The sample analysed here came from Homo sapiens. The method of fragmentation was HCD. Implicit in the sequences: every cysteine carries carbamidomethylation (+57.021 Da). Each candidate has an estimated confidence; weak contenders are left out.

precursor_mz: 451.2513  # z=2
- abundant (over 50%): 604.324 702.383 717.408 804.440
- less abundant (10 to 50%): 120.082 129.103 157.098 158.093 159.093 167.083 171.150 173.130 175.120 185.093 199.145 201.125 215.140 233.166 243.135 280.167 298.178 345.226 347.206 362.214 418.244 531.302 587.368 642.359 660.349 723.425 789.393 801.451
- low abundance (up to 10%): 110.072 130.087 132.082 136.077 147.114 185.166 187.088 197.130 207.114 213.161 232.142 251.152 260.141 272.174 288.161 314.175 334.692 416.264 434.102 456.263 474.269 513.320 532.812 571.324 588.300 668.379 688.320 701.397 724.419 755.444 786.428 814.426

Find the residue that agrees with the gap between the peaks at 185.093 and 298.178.
Measured gap 113.085 versus residue mass 113.084: a match to leucine or isoleucine (L/I).

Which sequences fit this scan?
#1 PSLWATAR (confidence 0.99)

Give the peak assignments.
y5 at 604.324 | y7 at 804.440 | y6 at 717.408 | y4 at 418.244 | y1 at 175.120 | b2 at 185.093 | b2-H2O at 167.083 | a2 at 157.098 | b3-H2O at 280.167 | internal SL at 201.125 | b3 at 298.178 | y3 at 347.206 | Imm-W at 159.093 | internal SL-CO at 173.130 | y1-NH3 at 158.093 | y7-H2O at 786.428